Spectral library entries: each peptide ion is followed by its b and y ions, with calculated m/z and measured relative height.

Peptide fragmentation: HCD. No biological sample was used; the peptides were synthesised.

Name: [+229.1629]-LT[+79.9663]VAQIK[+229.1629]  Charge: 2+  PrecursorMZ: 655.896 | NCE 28
    343.254 ... 48% (b1)
    376.276 ... 52% (y1)
    489.360 ... 31% (y2)
    524.268 ... 49% (b2)
    617.418 ... 33% (y3)
    623.337 ... 24% (b3)
    688.456 ... 86% (y4)
    694.374 ... 18% (b4)
    787.524 ... 100% (y5)
    822.432 ... 10% (b5)
    935.516 ... 11% (b6)
    968.538 ... 3% (y6)

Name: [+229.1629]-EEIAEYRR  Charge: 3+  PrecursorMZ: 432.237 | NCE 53
    166.114 ... 3% (y2++)
    175.119 ... 100% (y1)
    247.645 ... 14% (y3++)
    331.220 ... 59% (y2)
    347.685 ... 2% (y5++)
    359.213 ... 86% (b1)
    404.227 ... 1% (y6++)
    488.255 ... 57% (b2)
    601.339 ... 5% (b3)
    672.377 ... 1% (b4)

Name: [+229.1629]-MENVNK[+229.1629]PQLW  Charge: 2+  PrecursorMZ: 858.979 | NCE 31
    361.211 ... 17% (b1)
    490.253 ... 23% (b2)
    543.293 ... 22% (y4)
    587.836 ... 82% (b6++)
    604.296 ... 28% (b3)
    636.363 ... 10% (b7++)
    700.392 ... 100% (b8++)
    703.365 ... 18% (b4)
    756.934 ... 98% (b9++)
    817.408 ... 24% (b5)
    900.550 ... 21% (y5)
    1014.593 ... 28% (y6)
    1113.662 ... 8% (y7)
    1174.665 ... 38% (b6)
    1227.705 ... 16% (y8)
    1356.747 ... 22% (y9)

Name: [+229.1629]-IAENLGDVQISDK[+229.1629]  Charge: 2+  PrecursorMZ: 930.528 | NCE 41
    343.254 ... 87% (b1)
    376.276 ... 100% (y1)
    414.291 ... 49% (b2)
    491.303 ... 14% (y2)
    543.334 ... 44% (b3)
    578.335 ... 28% (y3)
    657.377 ... 42% (b4)
    659.364 ... 2% (y10++)
    691.419 ... 12% (y4)
    770.461 ... 9% (b5)
    819.477 ... 6% (y5)
    827.482 ... 5% (b6)
    918.546 ... 7% (y6)
    942.509 ... 38% (b7)
    1033.573 ... 1% (y7)
    1041.578 ... 7% (b8)
    1090.594 ... 4% (y8)
    1169.636 ... 5% (b9)
    1203.678 ... 1% (y9)

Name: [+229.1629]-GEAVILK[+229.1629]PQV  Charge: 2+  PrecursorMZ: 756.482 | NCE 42
    246.145 ... 6% (y2)
    287.192 ... 17% (b1)
    343.198 ... 27% (y3)
    416.234 ... 52% (b2)
    487.271 ... 72% (b3)
    585.387 ... 38% (b7++)
    586.340 ... 100% (b4)
    633.913 ... 1% (b8++)
    697.942 ... 4% (b9++)
    699.424 ... 64% (b5)
    700.456 ... 24% (y4)
    812.508 ... 31% (b6)
    813.540 ... 14% (y5)
    926.624 ... 4% (y6)
    1025.692 ... 1% (y7)
    1096.729 ... 1% (y8)

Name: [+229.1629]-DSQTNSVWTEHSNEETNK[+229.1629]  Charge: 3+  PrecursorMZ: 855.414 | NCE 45
    345.197 ... 74% (b1)
    376.276 ... 48% (y1)
    432.229 ... 47% (b2)
    490.319 ... 36% (y2)
    560.288 ... 86% (b3)
    591.366 ... 34% (y3)
    661.335 ... 50% (b4)
    720.409 ... 16% (y4)
    775.378 ... 76% (b5)
    849.452 ... 9% (y5)
    862.410 ... 100% (b6)
    961.479 ... 34% (b7)
    963.494 ... 10% (y6)
    1050.526 ... 14% (y7)
    1147.558 ... 4% (b8)
    1187.585 ... 3% (y8)
    1377.648 ... 3% (b10)

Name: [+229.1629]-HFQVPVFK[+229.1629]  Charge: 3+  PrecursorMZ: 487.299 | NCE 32
    184.118 ... 1% (b1++)
    257.652 ... 4% (b2++)
    262.176 ... 1% (y2++)
    321.682 ... 84% (b3++)
    360.236 ... 19% (y4++)
    367.229 ... 31% (b1)
    371.216 ... 13% (b4++)
    376.276 ... 23% (y1)
    419.742 ... 2% (b5++)
    514.298 ... 39% (b2)
    523.344 ... 100% (y2)
    622.413 ... 29% (y3)
    642.356 ... 66% (b3)
    719.465 ... 88% (y4)
    741.424 ... 28% (b4)
    818.534 ... 3% (y5)

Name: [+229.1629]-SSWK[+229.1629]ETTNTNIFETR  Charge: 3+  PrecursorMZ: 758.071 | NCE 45
    175.119 ... 80% (y1)
    276.167 ... 100% (y2)
    317.202 ... 36% (b1)
    390.206 ... 1% (y6++)
    404.234 ... 37% (b2)
    405.209 ... 6% (y3)
    474.289 ... 19% (b4++)
    538.811 ... 28% (b5++)
    552.278 ... 19% (y4)
    589.335 ... 22% (b6++)
    590.314 ... 21% (b3)
    639.858 ... 15% (b7++)
    665.362 ... 11% (y5)
    696.880 ... 34% (b8++)
    747.404 ... 12% (b9++)
    779.405 ... 14% (y6)
    804.425 ... 30% (b10++)
    880.452 ... 9% (y7)
    947.571 ... 3% (b4)
    994.495 ... 12% (y8)
    1049.547 ... 3% (b14++)
    1076.614 ... 6% (b5)
    1095.543 ... 9% (y9)
    1196.591 ... 15% (y10)
    1325.633 ... 11% (y11)

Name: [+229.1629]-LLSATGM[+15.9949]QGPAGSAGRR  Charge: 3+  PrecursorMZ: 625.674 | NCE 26
    175.119 ... 55% (y1)
    230.143 ... 18% (y4++)
    343.254 ... 45% (b1)
    386.215 ... 45% (y8++)
    414.725 ... 45% (y9++)
    456.338 ... 36% (b2)
    478.755 ... 18% (y10++)
    543.370 ... 36% (b3)
    603.332 ... 18% (y6)
    614.407 ... 45% (b4)
    674.369 ... 9% (y7)
    715.455 ... 36% (b5)
    766.884 ... 9% (y16++)
    771.422 ... 27% (y8)
    772.477 ... 91% (b6)
    828.443 ... 100% (y9)
    850.951 ... 9% (b16++)
    919.512 ... 18% (b7)